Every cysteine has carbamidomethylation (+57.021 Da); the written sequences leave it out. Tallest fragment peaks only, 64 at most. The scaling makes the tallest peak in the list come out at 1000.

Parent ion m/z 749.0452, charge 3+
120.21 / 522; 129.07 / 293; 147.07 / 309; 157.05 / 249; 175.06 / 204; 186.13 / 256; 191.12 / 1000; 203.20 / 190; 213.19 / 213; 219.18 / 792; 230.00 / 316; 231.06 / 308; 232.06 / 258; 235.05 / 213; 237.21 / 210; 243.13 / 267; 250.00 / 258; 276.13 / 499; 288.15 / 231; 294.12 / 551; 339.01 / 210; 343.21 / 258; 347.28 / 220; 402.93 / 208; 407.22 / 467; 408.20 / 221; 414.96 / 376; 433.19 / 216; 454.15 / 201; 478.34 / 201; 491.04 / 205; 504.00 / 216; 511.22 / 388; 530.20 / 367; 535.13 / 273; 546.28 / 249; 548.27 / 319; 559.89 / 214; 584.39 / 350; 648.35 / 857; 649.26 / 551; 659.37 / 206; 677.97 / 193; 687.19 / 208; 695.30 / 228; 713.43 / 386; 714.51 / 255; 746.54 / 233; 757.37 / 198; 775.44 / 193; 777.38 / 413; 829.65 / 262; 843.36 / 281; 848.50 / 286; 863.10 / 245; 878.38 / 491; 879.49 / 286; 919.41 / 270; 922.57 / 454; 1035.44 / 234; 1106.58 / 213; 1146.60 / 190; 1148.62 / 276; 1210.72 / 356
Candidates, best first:
1. AFGVDPSTFIANFTEGLALM[Oxidation]K (0.99)
Chemical formula: C103H157N23O31S
Backbone bonds with an ion: 11 of 20
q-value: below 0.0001
Observed mass: 2244.114 Da
Fragment matches:
* 191.12 = a2
* 648.35 = y6
* 219.18 = b2
* 294.12 = y2
* 120.21 = imm F
* 276.13 = b3
* 878.38 = y8 or y16++
* 407.22 = y3
* 777.38 = y7
* 1210.72 = y11
* 147.07 = y1
* 129.07 = y1-H2O
* 1035.44 = b10
* 1106.58 = b11
* 478.34 = y4
* 757.37 = b8-H2O
* 775.44 = b8

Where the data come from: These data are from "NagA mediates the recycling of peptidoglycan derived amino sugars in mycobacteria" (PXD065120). The sample was obtained from Mycolicibacterium smegmatis. Experimental condition: material: whole cells; medium: Middlebrook 7H9; time: mid-exponential phase (OD600 0.8); genotype: nagA deletion mutant. Protein digestion was performed with trypsin. Analysis was carried out on Orbitrap Fusion. Fragments were measured at unit resolution, so match them within 0.5 m/z.